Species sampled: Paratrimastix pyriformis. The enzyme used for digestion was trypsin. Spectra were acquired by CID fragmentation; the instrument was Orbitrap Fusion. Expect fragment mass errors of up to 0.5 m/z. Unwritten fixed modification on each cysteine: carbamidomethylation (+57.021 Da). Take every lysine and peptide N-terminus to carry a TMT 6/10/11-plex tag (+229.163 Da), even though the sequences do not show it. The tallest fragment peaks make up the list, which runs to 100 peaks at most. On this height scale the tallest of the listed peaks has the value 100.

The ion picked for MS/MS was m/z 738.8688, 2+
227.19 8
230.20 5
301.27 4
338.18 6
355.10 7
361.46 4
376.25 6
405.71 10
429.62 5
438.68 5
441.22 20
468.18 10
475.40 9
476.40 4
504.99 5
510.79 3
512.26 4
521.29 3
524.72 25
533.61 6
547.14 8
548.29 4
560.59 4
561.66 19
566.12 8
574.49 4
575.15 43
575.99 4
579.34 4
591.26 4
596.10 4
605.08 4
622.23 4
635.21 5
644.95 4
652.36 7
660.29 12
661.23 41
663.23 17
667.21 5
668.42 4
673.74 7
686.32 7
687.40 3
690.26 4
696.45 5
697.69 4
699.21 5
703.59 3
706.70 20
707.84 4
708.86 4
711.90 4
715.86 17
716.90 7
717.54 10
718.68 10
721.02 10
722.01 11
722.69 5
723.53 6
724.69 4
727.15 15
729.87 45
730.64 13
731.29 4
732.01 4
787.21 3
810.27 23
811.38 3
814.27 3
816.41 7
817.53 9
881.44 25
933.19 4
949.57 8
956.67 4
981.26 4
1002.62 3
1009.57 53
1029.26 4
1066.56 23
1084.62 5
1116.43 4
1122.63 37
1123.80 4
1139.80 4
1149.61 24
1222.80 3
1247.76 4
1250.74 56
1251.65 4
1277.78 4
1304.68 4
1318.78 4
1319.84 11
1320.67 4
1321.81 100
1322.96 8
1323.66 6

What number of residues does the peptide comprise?
11 residues in total.

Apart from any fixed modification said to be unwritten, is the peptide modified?
The answer is no.

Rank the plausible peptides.
1. MGNMFAQLQAH (98%)

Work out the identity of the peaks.
y2 at 227.19, y3-17 at 338.18, y3 at 355.10, y4 at 468.18, y5-17 at 579.34, b4 at 663.23, parent-18^2 at 729.87, b5 at 810.27, b5 iso1 at 811.38, b6 at 881.44, b7 at 1009.57, y10 at 1116.43, b8 at 1122.63, b8 iso1 at 1123.80, b9 at 1250.74, b9 iso1 at 1251.65, b10-17 at 1304.68, b10 at 1321.81, b10 iso1 at 1322.96

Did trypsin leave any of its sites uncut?
Zero missed sites.

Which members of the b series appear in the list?
b4, b5, b6, b7, b8, b9 and b10.

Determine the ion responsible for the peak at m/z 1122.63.
Assignment for m/z 1122.63: b8, i.e. the first 8 residues (MGNMFAQL), charge 1+.

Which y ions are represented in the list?
y2, y3, y4 and y10.